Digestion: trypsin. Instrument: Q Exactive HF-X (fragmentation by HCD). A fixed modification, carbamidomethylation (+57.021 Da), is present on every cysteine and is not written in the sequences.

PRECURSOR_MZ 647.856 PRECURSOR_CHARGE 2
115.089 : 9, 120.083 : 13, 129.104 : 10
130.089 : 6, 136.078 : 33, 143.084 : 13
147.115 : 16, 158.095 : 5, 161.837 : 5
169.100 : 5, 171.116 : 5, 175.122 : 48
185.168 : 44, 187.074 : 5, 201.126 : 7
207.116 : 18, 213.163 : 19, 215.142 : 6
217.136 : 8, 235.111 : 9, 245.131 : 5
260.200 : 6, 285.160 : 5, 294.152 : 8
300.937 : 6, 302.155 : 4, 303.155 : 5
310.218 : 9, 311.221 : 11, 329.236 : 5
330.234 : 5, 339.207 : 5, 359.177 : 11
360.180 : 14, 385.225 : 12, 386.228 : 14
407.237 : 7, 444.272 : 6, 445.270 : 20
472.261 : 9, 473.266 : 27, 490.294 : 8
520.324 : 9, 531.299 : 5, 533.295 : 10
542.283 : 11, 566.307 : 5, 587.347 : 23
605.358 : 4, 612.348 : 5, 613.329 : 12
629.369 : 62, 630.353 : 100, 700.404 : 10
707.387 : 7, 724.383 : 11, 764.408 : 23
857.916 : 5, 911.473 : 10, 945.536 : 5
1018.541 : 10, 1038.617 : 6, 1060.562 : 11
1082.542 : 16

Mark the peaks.
m/z 120.08: imm. F
m/z 129.10: y1-18
m/z 130.09: y1-17
m/z 147.12: y1
m/z 185.17: a2
m/z 213.16: b2
m/z 285.16: internal LGN
m/z 294.15: y2
m/z 407.24: y3
m/z 531.30: b5
m/z 700.40: y8-64
m/z 707.39: y7
m/z 764.41: y8
m/z 911.47: y9
m/z 1018.54: y11-64
m/z 1082.54: y11

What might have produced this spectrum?
VLGNFGGGSVLM(+15.99)K (confidence 0.99)